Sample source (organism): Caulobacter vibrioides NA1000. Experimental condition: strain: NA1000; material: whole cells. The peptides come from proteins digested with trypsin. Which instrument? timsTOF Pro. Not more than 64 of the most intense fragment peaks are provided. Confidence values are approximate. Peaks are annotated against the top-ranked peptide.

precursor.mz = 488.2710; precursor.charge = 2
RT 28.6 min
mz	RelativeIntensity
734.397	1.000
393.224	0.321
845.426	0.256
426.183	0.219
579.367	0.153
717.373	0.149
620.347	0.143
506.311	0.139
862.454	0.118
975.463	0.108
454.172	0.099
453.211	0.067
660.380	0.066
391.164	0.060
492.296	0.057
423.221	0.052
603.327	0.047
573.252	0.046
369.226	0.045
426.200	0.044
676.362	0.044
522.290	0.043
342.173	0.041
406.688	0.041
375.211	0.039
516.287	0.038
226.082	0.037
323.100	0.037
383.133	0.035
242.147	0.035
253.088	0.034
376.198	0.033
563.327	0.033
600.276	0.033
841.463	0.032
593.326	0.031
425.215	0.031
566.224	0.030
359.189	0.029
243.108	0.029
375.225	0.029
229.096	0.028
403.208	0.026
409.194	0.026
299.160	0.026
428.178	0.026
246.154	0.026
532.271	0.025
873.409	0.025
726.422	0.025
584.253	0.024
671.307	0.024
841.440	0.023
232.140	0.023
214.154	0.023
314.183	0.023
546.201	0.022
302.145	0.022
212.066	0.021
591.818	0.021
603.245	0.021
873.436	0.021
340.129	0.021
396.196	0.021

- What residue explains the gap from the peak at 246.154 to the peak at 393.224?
  For a gap of 147.070, the match is phenylalanine (F), with residue mass 147.068.

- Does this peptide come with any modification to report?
  None to report.

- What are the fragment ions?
  246.15 = y2 +AR | 393.22 = y3 +F | 506.31 = y4 +I | 620.35 = y5 +N | 734.40 = y6 +N | 862.45 = y7 +Q | 242.15 = b2 +LQ | 375.21 = y3-H2O | 376.20 = y3-NH3 | 603.33 = y5-NH3 | 717.37 = y6-NH3 | 359.19 = y6-NH3 2+ | 845.43 = y7-NH3 | 423.22 = y7-NH3 2+ | 453.21 = b4-NH3 | 214.15 = a2 | 243.11 = internal QN

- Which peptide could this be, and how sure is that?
  LQNNIFAR
Probability: 0.99
Runners-up: none in contention

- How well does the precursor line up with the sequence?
  Theoretical m/z = 488.2722, thus error = -2.4 ppm.